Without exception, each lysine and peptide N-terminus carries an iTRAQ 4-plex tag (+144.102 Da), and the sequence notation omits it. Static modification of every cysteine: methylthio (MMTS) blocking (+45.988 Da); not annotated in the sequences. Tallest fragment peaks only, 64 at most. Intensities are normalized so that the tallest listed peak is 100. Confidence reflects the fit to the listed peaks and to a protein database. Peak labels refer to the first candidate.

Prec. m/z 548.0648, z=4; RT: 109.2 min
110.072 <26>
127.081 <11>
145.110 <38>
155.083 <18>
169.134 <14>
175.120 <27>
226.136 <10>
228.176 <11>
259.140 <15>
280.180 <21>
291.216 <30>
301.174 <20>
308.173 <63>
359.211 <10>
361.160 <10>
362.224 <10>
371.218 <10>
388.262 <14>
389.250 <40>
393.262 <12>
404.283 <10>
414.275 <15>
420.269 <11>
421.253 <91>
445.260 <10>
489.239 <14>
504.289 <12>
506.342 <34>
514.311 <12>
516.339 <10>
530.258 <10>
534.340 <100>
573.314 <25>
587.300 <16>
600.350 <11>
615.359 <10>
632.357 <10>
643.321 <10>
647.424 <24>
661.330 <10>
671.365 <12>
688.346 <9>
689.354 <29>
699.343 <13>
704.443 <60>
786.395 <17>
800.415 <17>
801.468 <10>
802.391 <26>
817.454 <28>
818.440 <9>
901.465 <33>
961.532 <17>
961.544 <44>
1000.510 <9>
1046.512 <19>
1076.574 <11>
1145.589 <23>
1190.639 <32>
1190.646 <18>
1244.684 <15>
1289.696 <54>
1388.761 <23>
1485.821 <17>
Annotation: {"y1 +R": 175.120, "y3 +IT": 389.250, "y6 +GQD": 689.354, "y7 +K": 961.544, "y8 +D": 1076.574, "y9 +N": 1190.639, "y10 +V": 1289.696, "y11 +V": 1388.761, "y12 +P": 1485.821, "b1 +Y": 308.173, "b2 +L": 421.253, "b3 +L": 534.340, "b4 +L": 647.424, "b5 +G": 704.443, "y2-NH3": 259.140, "y9-NH3++": 587.300, "b3-H2O": 516.339, "a1": 280.180, "a2": 393.262, "a3": 506.342, "internal GP": 155.083, "internal DKGQ": 573.314, "cleaved tag": 145.110}
Proposed peptide: YLLLGPVVNDKGQDITR
Chance of being right: 99%
Modified residues: only the fixed ones
Share of listed intensity explained: 58%
Bond coverage: 13 of 16
Source protein: Thiol:disulfide interchange protein (DN052_11005, A0A2W1KGR0)
Protein positions: 93-109
Measured neutral mass: 2188.230 Da
Residues whose order the peaks leave open: G12-D14, I15-T16

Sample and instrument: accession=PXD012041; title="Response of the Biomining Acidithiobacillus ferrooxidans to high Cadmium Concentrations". Sample species: Acidithiobacillus ferrooxidans ATCC 53993. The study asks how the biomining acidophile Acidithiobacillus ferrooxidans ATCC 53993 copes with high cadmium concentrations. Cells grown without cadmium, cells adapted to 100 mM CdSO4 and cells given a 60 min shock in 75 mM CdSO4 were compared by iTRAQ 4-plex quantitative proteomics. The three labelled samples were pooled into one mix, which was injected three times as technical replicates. The sample: strain: ATCC 53993; material: cells; itraq mix: control (114), adapted to 100 mM CdSO4 (115), 60 min shock in 75 mM CdSO4 (116). Digested with trypsin. What were the spectra measured on? TripleTOF 5600.